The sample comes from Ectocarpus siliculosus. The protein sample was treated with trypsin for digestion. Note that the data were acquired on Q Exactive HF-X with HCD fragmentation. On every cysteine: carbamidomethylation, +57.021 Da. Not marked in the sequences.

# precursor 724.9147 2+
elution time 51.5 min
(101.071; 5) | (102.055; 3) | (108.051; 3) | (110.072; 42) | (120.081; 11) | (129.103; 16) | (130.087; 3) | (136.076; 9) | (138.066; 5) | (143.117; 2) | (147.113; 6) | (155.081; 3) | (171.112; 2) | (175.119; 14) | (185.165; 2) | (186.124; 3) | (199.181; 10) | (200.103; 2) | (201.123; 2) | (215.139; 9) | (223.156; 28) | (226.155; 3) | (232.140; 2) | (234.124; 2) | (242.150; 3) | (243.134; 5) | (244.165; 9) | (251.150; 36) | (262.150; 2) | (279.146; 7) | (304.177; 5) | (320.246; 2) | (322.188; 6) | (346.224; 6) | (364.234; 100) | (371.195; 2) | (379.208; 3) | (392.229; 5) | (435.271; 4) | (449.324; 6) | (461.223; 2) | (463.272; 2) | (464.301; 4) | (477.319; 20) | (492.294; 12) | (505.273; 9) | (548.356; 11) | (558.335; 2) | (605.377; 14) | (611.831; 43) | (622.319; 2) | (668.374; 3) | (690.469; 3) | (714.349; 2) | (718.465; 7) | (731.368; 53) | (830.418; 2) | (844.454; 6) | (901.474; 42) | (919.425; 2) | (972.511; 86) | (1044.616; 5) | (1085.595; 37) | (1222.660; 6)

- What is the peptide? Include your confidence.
  IIHIAGIPESGVSR
How sure: 99%

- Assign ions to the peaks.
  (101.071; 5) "n/a" | (102.055; 3) "imm(E)" | (108.051; 3) "n/a" | (110.072; 42) "imm(H)" | (120.081; 11) "n/a" | (129.103; 16) "n/a" | (130.087; 3) "n/a" | (136.076; 9) "n/a" | (138.066; 5) "n/a" | (143.117; 2) "internal GI-CO" | (147.113; 6) "n/a" | (155.081; 3) "n/a" | (171.112; 2) "internal GI" | (175.119; 14) "y1" | (185.165; 2) "n/a" | (186.124; 3) "n/a" | (199.181; 10) "a2" | (200.103; 2) "n/a" | (201.123; 2) "n/a" | (215.139; 9) "n/a" | (223.156; 28) "internal IH-CO" | (226.155; 3) "n/a" | (232.140; 2) "n/a" | (234.124; 2) "n/a" | (242.150; 3) "internal IAG" | (243.134; 5) "n/a" | (244.165; 9) "n/a" | (251.150; 36) "internal IH" | (262.150; 2) "y2" | (279.146; 7) "n/a" | (304.177; 5) "n/a" | (320.246; 2) "n/a" | (322.188; 6) "internal HIA" | (346.224; 6) "b3-H2O" | (364.234; 100) "b3" | (371.195; 2) "n/a" | (379.208; 3) "internal HIAG" | (392.229; 5) "n/a" | (435.271; 4) "internal IHIA" | (449.324; 6) "a4" | (461.223; 2) "n/a" | (463.272; 2) "n/a" | (464.301; 4) "n/a" | (477.319; 20) "b4" | (492.294; 12) "n/a" | (505.273; 9) "y5" | (548.356; 11) "b5" | (558.335; 2) "n/a" | (605.377; 14) "b6" | (611.831; 43) "y12++" | (622.319; 2) "n/a" | (668.374; 3) "y13++" | (690.469; 3) "a7" | (714.349; 2) "y7-NH3" | (718.465; 7) "b7" | (731.368; 53) "y7" | (830.418; 2) "n/a" | (844.454; 6) "y8" | (901.474; 42) "y9" | (919.425; 2) "n/a" | (972.511; 86) "y10" | (1044.616; 5) "n/a" | (1085.595; 37) "y11" | (1222.660; 6) "y12"

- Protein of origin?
  XRRM domain-containing protein (Esi_0378_0013, D7FZL9), residues 166 to 179.

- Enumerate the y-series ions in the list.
  y1, y2, y5, y7, y8, y9, y10, y11, y12 and y13.